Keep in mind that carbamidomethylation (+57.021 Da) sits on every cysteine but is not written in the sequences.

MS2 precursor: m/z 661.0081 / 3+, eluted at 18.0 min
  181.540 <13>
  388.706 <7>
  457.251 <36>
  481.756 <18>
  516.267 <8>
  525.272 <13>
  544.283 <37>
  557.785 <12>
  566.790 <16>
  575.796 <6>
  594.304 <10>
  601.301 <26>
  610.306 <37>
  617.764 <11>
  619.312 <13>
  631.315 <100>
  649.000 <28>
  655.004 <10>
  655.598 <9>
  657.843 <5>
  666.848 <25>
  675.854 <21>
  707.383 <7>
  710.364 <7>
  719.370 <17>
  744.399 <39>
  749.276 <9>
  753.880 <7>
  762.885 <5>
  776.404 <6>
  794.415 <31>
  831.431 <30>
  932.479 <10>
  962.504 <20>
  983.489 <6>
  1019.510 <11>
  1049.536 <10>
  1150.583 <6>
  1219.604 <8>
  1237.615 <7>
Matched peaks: 457.251 -> y4 | 544.283 -> y5 | 631.315 -> y6 | 744.399 -> y7 | 831.431 -> y8 | 932.479 -> y9 | 1019.510 -> y10 | 594.304 -> y12^2 | 707.383 -> b7 | 794.415 -> b8 | 962.504 -> b10 | 481.756 -> b10^2 | 1049.536 -> b11 | 525.272 -> b11^2 | 1150.583 -> b12 | 575.796 -> b12^2 | 1237.615 -> b13 | 619.312 -> b13^2 | 675.854 -> b14^2 | 719.370 -> b15^2 | 762.885 -> b16^2 | 776.404 -> b8-H2O | 388.706 -> b8-H2O^2 | 516.267 -> b11-H2O^2 | 566.790 -> b12-H2O^2 | 1219.604 -> b13-H2O | 610.306 -> b13-H2O^2 | 666.848 -> b14-H2O^2 | 710.364 -> b15-H2O^2 | 753.880 -> b16-H2O^2 | 655.004 -> precursor-H2O^3
Peptide call: RPPGPTTSPASTSLSSPGQR (90%)
Modifications: none; Calculated monoisotopic mass: 1980.0025 Da; Mass error: +0.0 ppm; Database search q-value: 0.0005; Source protein: 1-phosphatidylinositol 4,5-bisphosphate phosphodiesterase beta-3 (PLCB3, Q01970); Measured neutral mass: 1980.002 Da; Order taken from the database: R1-T7, P9-A10, P17-R20

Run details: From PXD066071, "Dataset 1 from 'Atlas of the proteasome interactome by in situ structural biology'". Source species: Homo sapiens. Sample details: treatment: in situ SDA crosslinking with UV; fraction: SEC fraction 9. Protease for the digest: trypsin. Spectra from Orbitrap Eclipse.